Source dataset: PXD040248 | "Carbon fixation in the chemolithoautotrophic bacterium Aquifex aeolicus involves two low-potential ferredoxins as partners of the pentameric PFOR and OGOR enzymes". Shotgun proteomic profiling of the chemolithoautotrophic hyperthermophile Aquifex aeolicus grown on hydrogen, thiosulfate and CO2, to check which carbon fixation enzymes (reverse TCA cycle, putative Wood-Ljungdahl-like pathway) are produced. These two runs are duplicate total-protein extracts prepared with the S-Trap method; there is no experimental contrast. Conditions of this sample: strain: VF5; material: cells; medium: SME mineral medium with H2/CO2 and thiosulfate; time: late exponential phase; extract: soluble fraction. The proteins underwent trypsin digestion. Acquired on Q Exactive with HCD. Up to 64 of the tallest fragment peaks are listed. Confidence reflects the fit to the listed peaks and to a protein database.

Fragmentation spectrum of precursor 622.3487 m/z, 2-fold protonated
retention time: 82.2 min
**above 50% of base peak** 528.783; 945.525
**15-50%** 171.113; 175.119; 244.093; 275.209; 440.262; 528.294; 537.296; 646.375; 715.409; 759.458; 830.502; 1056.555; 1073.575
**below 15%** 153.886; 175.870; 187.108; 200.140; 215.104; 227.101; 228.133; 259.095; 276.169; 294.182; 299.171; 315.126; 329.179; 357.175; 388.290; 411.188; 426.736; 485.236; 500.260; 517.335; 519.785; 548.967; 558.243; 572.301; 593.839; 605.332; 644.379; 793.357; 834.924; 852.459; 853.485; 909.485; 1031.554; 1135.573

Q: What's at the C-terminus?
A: Residue: lysine (K).

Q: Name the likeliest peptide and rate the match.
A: GLQDAIEEIKK
Conf.: 99%
Close rivals: none

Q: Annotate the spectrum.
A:
- y_8, 945.53
- y_9-NH3++, 528.78
- y_5, 646.38
- y_9-NH3, 1056.56
- y_9-H2O++, 528.29
- b_2, 171.11
- y_6, 759.46
- y_7, 830.50
- y_9, 1073.58
- int QD, 244.09
- y_2, 275.21
- y_9++, 537.30
- y_4, 517.34
- b_5, 485.24
- b_3, 299.17
- y_3, 388.29
- y_10++, 593.84
- int EE, 259.10
- int LQD, 357.18